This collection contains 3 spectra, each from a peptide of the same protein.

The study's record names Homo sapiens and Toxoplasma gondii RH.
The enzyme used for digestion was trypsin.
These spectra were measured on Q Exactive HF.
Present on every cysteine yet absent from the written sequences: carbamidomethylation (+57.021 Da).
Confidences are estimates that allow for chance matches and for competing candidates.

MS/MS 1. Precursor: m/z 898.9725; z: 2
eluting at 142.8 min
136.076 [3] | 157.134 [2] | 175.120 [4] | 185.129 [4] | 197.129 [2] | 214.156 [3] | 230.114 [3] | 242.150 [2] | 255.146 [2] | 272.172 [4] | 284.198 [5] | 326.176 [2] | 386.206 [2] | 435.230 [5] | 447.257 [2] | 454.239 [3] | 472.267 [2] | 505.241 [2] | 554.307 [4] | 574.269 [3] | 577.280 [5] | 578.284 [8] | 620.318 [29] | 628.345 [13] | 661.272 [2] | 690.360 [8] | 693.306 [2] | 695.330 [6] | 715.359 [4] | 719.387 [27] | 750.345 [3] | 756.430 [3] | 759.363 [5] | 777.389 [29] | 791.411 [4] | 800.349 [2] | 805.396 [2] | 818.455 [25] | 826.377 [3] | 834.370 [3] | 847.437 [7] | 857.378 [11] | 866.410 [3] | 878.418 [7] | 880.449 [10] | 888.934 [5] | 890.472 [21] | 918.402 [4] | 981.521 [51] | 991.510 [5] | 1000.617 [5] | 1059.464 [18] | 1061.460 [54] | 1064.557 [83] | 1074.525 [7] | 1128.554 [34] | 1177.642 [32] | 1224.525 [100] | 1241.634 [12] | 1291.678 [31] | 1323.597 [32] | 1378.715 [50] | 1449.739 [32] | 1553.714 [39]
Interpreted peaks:
ion	m/z
y1	175.120
y2	272.172
y5	620.318
y6	719.387
y7	818.455
y8	981.521
y9	1128.554
y10	1241.634
b2	185.129
b3	284.198
b11	1177.642
y2-NH3	255.146
y9-CH4SO	1064.557
y11-CH4SO	1291.678
y12-CH4SO	1378.715
a2	157.134
internal ASNI	386.206
immonium Y	136.076
Best match: AIVASNIM(ox)YVVGQYPR
Est. probability: 0.99

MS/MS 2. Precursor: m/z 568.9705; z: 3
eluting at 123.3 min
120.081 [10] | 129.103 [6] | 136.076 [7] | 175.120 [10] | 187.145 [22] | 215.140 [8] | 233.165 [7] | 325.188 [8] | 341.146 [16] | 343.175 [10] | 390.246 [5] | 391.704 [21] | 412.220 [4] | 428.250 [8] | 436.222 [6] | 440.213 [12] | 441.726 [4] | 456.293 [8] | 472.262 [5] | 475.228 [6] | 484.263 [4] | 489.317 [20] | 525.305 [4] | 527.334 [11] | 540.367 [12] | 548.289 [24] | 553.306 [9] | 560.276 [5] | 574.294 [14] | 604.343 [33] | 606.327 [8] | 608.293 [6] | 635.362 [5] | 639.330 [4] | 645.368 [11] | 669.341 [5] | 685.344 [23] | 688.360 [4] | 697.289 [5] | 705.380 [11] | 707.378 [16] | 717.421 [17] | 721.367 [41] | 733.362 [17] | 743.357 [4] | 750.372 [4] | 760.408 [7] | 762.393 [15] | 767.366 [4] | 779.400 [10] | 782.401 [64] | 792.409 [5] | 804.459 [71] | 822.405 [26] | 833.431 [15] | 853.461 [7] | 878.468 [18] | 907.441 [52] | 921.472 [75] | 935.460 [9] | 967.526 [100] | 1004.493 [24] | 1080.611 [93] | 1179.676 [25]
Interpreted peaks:
ion	m/z
y1	175.120
y3	390.246
y4	489.317
y5	604.343
y6	717.421
y7	804.459
y8	967.526
y8++	484.263
y9	1080.611
y10	1179.676
y13++	760.408
y11-H2O++	645.368
internal PDQ	341.146
internal PDQV	440.213
immonium Y	136.076
Best match: ANPDQVLYSLDVSKR
Est. probability: 0.99

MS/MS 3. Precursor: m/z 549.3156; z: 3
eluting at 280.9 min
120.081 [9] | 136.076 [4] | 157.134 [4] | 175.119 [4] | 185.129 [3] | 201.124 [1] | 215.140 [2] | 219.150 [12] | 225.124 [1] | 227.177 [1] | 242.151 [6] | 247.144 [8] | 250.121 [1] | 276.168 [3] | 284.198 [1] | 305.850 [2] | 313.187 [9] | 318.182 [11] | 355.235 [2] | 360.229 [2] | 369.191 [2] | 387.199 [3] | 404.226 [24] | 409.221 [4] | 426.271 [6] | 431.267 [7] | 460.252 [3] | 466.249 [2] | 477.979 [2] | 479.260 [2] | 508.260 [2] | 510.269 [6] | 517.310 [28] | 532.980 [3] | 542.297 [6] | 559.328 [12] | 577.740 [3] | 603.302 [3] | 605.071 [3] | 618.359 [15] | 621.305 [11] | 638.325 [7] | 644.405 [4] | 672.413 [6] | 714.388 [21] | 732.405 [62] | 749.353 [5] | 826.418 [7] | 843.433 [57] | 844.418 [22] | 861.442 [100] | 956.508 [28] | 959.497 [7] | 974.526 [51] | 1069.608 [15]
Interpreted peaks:
ion	m/z
y1	175.119
y2	276.168
y3	404.226
y4	517.310
y5	618.359
y6	732.405
y7	861.442
y8	974.526
b2	247.144
b3	318.182
b4	431.267
b5	559.328
b6	672.413
y3-NH3	387.199
y6-H2O	714.388
y7-H2O	843.433
y7-NH3	844.418
y9-H2O	1069.608
b5-NH3	542.297
a2	219.150
internal AL-CO	157.134
internal AL	185.129
internal TI	215.140
internal IL	227.177
internal LQ	242.151
internal VAL	284.198
internal ALQ	313.187
internal LQI	355.235
internal ALQI	426.271
immonium F	120.081
Best match: FVALQILENTIQTR
Est. probability: 0.99

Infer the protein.
Exportin, putative (BN1205_002330, B9QCZ2, Toxoplasma gondii).

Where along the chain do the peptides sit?
FVALQILENTIQTR (74-87), AIVASNIMYVVGQYPR (585-600), ANPDQVLYSLDVSKR (720-734).

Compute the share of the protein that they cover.
The peptides cover 45 of the 1125 residues, i.e. 4%.